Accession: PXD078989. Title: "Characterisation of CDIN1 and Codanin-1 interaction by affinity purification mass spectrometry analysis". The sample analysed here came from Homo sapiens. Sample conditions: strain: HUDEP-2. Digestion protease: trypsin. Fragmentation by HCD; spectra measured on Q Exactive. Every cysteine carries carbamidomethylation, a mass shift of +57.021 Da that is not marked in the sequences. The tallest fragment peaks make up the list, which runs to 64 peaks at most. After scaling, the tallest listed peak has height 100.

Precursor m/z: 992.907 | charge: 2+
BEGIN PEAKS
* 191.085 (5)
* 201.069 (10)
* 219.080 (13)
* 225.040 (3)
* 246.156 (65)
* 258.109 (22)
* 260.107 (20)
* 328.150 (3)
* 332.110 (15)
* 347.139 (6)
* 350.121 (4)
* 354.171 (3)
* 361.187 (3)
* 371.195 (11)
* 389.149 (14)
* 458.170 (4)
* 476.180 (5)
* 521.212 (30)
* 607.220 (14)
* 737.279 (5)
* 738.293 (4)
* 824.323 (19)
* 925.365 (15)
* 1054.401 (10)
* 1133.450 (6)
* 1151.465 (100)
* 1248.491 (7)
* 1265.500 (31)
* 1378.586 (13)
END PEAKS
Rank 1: MSMQELNPETSTDCDAR, probability 99%
Modifications: only the fixed ones
Molecular formula: C76H125N23O33S3
Calculated mass: 1983.7972 Da
Matched intensity: 97%
Backbone bonds with an ion: 12 of 16
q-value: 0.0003
Protein match: RecQ-like DNA helicase BLM (BLM, P54132)
Residues: 348-364
Precursor neutral mass: 1983.799 Da
Assigned peaks: a2 (191.085), b2-H2O (201.069), b2 (219.080), y2 (246.156), internal QE (258.109), internal MQ (260.107), internal PET (328.150), b3-H2O (332.110), internal SMQ (347.139), b3 (350.121), y3 (361.187), internal QEL (371.195), internal MQE (389.149), internal SMQE (476.180), y4 (521.212), b5 (607.220), y6 (737.279), y7 (824.323), y8 (925.365), y9 (1054.401), y10-H2O (1133.450), y10 (1151.465), y11-NH3 (1248.491), y11 (1265.500), y12 (1378.586)